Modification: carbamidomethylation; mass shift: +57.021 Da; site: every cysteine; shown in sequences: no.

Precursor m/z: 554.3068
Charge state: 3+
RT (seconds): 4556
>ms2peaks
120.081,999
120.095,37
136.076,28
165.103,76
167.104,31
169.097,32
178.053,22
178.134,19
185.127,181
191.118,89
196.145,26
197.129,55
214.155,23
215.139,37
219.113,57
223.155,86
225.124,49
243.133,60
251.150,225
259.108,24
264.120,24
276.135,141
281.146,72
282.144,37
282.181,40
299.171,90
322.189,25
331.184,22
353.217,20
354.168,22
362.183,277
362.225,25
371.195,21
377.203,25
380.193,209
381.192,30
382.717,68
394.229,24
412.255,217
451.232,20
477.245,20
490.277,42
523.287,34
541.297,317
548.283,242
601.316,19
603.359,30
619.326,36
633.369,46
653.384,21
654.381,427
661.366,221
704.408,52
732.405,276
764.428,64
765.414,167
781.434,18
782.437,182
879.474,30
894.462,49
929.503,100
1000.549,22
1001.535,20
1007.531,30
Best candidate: HLEPALAFQLELNR[Label:13C(6)15N(4)] - very strong
Modified residues: a heavy SILAC label on R14
Calculated mass: 1659.8972 Da
Error: +0.8 ppm
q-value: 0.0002
Observed mass: 1659.899 Da
Peak annotations: {"Imm-F": 120.081, "y5": 654.381, "y4": 541.297, "b3-H2O": 362.183, "b7": 732.405, "b5": 548.283, "b2": 251.150, "b6": 661.366, "y3": 412.255, "b3": 380.193, "y6": 782.437, "y1": 185.127, "y6-NH3": 765.414, "int(FQ)": 276.135, "y7": 929.503, "y2": 299.171, "int(AF-CO)": 191.118, "a2": 223.155, "y6-H2O(2+)": 382.717, "y6-H2O": 764.428, "int(LE)": 243.133, "int(AF)": 219.113, "a7": 704.408, "int(LE-H2O)": 225.124, "a6": 633.369, "int(PAL)": 282.181, "int(LE-CO)": 215.139, "y2-NH3": 282.144, "y4-H2O": 523.287, "int(PA)": 169.097, "b8": 879.474, "b9": 1007.531, "b6(2+)": 331.184, "y8": 1000.549, "int(QLE)": 371.195, "int(PALA)": 353.217, "b4": 477.245}

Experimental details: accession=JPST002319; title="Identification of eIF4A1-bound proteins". The sample was obtained from Homo sapiens. Conditions of this sample: strain: HEK293; material: cells; extract: streptavidin pulldown; silac mix: light naive cells vs heavy SBP-tagged eIF4A1-expressing cells. The proteins underwent trypsin digestion. MS used: Q Exactive.